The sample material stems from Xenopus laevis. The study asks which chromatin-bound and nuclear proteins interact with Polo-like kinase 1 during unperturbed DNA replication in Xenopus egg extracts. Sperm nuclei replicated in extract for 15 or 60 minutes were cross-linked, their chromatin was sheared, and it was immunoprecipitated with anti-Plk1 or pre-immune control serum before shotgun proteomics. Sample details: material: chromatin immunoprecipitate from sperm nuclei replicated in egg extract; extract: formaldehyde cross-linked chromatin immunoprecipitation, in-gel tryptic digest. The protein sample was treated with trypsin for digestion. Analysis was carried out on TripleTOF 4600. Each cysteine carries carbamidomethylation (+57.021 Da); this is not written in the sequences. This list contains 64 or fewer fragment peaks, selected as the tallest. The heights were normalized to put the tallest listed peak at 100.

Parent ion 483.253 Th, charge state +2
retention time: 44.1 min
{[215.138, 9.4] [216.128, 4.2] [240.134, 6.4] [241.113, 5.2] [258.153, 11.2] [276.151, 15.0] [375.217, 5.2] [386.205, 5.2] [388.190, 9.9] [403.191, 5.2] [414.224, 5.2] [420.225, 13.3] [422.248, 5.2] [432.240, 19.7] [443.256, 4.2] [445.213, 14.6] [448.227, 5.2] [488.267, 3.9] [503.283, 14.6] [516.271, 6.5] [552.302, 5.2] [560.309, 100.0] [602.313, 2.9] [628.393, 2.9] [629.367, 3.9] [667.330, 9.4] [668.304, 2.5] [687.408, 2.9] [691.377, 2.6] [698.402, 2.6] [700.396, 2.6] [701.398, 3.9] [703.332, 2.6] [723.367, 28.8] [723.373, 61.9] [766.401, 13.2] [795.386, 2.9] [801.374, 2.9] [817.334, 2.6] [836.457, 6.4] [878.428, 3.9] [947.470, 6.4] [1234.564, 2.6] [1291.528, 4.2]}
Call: ELYGAGVEK
ID confidence: confident, 99%
Modifications: none | Calculated mass: 964.4866 Da | Bond coverage: 7 of 8 | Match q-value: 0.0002 | Species: Xenopus laevis | Residues whose order the peaks leave open: E8-K9
What each peak is:
- 215.138: a_2
- 276.151: y_2
- 375.217: y_3
- 388.190: b_3-H2O
- 432.240: y_4
- 445.213: b_4-H2O
- 503.283: y_5
- 560.309: y_6
- 723.367: y_7
- 801.374: b_8-H2O
- 836.457: y_8